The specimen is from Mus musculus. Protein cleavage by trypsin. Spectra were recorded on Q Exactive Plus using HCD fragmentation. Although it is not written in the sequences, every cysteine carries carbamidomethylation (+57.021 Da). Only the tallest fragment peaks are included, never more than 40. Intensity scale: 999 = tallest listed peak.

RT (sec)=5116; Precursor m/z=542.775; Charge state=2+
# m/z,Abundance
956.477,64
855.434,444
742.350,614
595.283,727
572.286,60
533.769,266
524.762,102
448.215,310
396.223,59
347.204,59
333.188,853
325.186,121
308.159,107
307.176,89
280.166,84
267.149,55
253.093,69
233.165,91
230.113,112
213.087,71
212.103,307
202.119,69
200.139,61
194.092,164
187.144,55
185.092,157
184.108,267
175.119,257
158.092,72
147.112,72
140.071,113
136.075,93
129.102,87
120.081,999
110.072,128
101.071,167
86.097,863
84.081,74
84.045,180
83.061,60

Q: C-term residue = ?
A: Residue: arginine (R).

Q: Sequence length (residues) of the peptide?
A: The peptide has 9 residues.

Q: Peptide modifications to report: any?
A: Yes (deamidation on N6).

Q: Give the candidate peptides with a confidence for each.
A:
  QTLFFN[+0.9840]GTR, 0.99

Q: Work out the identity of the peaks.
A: {"y1": 175.119, "y3": 333.188, "y4": 448.215, "y5": 595.283, "y6": 742.350, "y7": 855.434, "y8": 956.477, "b2": 230.113, "y1-17": 158.092, "b2-18": 212.103, "b2-17": 213.087, "b3-18": 325.186, "a1": 101.071, "a2": 202.119, "precursor-18^2": 533.769, "Q-17 immonium": 84.045, "L/I immonium": 86.097, "F immonium": 120.081}

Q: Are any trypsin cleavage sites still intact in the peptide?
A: Zero missed sites.

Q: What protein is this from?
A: Cell adhesion molecule 4 (Cadm4, Q8R464), residues 62 to 70.